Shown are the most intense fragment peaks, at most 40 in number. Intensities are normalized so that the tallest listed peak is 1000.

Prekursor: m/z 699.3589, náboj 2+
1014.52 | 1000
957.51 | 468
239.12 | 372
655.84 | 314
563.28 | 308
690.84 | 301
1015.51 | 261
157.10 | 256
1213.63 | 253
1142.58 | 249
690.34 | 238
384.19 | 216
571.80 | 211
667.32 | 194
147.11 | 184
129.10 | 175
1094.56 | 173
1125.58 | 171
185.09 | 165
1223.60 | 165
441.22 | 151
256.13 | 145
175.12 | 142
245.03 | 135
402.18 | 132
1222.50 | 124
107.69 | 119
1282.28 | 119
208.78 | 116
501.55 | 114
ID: SPAQGPEAEKLDR
Posterior probability: 0.99
Modified residues: none; Molecular formula: C58H96N18O22; Calculated monoisotopic mass: 1396.6947 Da; Share of listed intensity explained: 68%; Cleavages seen: 6 of 12; Source protein: Stage 0 sporulation protein A homolog (DEACI_2090, A0A8S0VX02); Order taken from the database: P6-D12
Peak annotations:
175.12 y1
957.51 y8
1014.52 y9
1142.58 y10
571.80 y10 2+
1213.63 y11
655.84 y12 2+
185.09 b2
256.13 b3
384.19 b4
441.22 b5
1223.60 b12
1125.58 y10-NH3
563.28 y10-NH3 2+
157.10 a2
690.34 prec-H2O 2+
690.84 prec-NH3 2+

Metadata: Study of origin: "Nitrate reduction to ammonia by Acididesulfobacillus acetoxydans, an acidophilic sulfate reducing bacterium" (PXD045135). Organism(s): Acididesulfobacillus acetoxydans. The sample: strain: DSM 29876; material: cells; medium: anoxic basal medium with glycerol and yeast extract; time: mid-exponential phase; treatment: sulfate as electron acceptor (20 mM sulfate). Enzyme used for proteolysis: trypsin. Spectra were recorded on Orbitrap Exploris 480 using HCD fragmentation.